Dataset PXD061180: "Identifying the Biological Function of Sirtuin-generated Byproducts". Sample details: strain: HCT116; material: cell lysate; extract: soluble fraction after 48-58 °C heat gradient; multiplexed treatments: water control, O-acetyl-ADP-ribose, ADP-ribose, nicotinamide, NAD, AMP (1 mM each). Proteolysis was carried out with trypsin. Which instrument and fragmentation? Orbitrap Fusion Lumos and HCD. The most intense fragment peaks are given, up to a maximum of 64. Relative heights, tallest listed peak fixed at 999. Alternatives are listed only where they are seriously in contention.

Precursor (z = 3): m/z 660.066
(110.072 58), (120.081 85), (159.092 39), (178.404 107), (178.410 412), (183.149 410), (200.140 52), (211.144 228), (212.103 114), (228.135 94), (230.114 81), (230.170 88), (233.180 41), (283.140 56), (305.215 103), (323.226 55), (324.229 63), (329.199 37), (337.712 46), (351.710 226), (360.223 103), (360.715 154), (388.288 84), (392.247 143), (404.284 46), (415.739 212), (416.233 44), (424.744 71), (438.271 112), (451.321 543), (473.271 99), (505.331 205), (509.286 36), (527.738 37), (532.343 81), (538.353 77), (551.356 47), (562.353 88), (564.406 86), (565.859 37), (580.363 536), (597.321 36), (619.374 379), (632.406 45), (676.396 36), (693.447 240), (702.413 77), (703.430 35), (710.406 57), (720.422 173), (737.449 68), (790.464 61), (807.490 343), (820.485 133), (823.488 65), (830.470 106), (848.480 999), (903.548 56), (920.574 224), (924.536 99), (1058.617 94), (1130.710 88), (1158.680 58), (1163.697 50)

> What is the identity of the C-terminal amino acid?
K, that is, lysine.

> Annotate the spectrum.
848.48 (b5), 451.32 (y1), 580.36 (y2), 183.15 (int(PI-28)), 619.37 (b3), 807.49 (y4), 693.45 (y3), 211.14 (int(PI)), 920.57 (y5), 505.33 (b2), 720.42 (b4), 392.25 (b1), 820.49 (a5), 212.10 (int(TQ-18)), 438.27 (int(PILN)), 830.47 (b5-18), 305.22 (intact tag), 1058.62 (b7), 228.14 (int(LN)), 1130.71 (y7), 562.35 (y2-18), 230.11 (int(TQ)), 702.41 (b4-18), 324.23 (int(PIL)), 790.46 (y4-17), 903.55 (y5-17), 200.14 (int(LN-28)), 551.36 (int(PILNL)), 565.86 (y7^2)

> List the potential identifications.
[TMTpro]-SLNTQPILNLEK[TMTpro], probability 99%

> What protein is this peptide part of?
MAP kinase-activating death domain protein (MADD, Q8WXG6), residues 436 to 447.

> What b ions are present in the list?
b1, b2, b3, b4, b5 and b7.

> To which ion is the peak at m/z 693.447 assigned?
What appears at m/z 693.447 is y3, namely the last 3 residues (LEK), charge 1+.